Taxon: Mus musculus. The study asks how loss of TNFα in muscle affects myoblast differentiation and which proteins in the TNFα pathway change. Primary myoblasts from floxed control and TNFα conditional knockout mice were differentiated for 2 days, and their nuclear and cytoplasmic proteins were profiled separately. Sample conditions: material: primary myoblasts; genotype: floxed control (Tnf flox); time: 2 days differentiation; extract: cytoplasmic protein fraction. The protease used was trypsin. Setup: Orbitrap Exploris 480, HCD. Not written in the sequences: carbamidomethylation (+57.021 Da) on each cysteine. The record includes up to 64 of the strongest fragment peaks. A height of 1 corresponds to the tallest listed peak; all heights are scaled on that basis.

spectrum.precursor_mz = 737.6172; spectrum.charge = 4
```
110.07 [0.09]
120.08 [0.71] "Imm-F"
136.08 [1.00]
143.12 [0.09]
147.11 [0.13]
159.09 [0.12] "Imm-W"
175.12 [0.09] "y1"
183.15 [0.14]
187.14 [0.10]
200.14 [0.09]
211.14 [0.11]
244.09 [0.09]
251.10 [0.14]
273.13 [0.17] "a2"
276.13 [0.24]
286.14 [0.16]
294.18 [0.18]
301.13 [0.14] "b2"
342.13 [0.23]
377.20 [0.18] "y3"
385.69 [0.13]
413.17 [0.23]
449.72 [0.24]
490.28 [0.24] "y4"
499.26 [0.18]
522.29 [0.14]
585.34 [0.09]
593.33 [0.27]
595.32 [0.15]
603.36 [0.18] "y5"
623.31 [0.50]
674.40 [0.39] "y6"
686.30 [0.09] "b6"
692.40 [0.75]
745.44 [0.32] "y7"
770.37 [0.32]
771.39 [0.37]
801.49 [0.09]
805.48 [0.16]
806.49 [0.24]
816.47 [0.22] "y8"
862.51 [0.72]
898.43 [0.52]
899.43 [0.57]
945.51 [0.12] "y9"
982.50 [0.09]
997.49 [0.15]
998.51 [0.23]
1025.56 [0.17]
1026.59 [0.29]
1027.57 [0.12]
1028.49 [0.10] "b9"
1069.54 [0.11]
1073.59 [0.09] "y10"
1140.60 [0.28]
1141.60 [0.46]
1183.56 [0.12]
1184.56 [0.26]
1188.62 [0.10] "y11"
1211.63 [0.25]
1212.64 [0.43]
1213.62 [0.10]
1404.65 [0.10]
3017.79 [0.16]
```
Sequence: NWADAQTQIQNIAASFDQEAAAILMAR, very strong, 99%
Mods: none | Chemical formula: C127H199N37O42S | Calculated mass: 2946.4294 Da | Mass error: +3.5 ppm | Explained intensity: 22% | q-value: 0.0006 | Source protein: Protein transport protein Sec23A (Sec23a, Q01405) | Protein positions: 502-528 | Species: Mus musculus | Precursor neutral mass: 2946.440 Da
Likely interfering peptide: DPEAPIFQVADYGIVADLFK, 3+, precursor 736.72. Ions: 147.11 is y1 | 294.18 is y2 | 342.13 is b3 | 413.17 is b4 | 522.29 is y4 | 593.33 is y5 | 623.31 is b6 | 692.40 is y6 | 770.37 is b7 | 805.48 is y7 | 862.51 is y8 | 898.43 is b8 | 1025.56 is y9 | 1140.60 is y10 | 1211.63 is y11